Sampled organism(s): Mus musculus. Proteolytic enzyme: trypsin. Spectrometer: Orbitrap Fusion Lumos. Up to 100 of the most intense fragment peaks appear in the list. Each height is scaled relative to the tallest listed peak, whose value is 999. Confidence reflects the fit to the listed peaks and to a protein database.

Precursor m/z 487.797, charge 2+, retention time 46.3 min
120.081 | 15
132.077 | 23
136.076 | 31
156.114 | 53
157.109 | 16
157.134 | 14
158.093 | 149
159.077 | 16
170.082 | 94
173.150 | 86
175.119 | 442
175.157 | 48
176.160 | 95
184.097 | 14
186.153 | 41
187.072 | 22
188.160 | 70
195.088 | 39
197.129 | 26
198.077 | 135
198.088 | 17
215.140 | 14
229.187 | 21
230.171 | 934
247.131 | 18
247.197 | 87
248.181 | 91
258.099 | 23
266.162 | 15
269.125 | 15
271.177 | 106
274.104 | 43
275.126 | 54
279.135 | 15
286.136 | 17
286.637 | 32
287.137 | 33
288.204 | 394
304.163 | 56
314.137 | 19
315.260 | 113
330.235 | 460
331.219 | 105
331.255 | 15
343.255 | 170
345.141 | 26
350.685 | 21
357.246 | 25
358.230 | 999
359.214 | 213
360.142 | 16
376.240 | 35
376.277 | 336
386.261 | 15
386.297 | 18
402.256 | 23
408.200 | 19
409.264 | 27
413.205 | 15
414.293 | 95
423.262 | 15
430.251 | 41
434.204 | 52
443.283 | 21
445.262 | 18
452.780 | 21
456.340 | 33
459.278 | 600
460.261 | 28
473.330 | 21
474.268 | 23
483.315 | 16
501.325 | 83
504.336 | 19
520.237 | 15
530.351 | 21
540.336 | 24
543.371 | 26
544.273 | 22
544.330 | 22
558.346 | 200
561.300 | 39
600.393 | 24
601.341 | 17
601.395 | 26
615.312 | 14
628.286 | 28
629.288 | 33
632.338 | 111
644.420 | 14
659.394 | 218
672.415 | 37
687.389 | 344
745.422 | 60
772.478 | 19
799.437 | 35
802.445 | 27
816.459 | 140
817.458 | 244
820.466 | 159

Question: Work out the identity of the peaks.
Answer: y1 = 175.12 | y2 = 288.20 | y4 = 474.27 | y5 = 561.30 | y6 = 632.34 | b1 = 343.26 | b2 = 414.29 | b3 = 501.33 | b4 = 558.35 | b5 = 687.39 | y1-H2O = 157.11 | y1-NH3 = 158.09 | y2-NH3 = 271.18 | y5-NH3 = 544.27 | y6-NH3 = 615.31 | b3-H2O = 483.32 | b4-H2O = 540.34 | a1 = 315.26 | a2 = 386.30 | a3 = 473.33 | a4 = 530.35 | a5 = 659.39 | SGE internal = 274.10 | ASGE internal = 345.14 | intact tag = 230.17

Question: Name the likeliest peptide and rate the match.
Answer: [TMT6plex]-LASGELR
Reliability: near certain
Other candidates: nothing close

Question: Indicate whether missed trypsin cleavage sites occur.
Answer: Zero missed sites.